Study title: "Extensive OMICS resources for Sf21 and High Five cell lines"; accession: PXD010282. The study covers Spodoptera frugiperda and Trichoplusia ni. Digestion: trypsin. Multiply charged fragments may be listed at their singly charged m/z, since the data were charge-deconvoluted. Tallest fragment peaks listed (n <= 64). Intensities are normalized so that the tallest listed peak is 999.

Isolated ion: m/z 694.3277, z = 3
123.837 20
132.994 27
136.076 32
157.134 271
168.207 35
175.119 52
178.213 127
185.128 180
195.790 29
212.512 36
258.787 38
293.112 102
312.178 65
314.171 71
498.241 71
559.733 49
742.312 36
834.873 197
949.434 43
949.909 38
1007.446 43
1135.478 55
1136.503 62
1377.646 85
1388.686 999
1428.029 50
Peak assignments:
136.08: immonium Y
157.13: a2
175.12: y1
185.13: b2
312.18: y2
314.17: b3
498.24: y4
559.73: y9-NH3++
742.31: y6
834.87: y13++
1135.48: y9
Proposed peptide: AIEVYEIQQQHEDGEHR (99%)
PTMs: none
Theoretical neutral mass: 2079.9610 Da
Error: +0.1 ppm
Share of listed intensity explained: 38%
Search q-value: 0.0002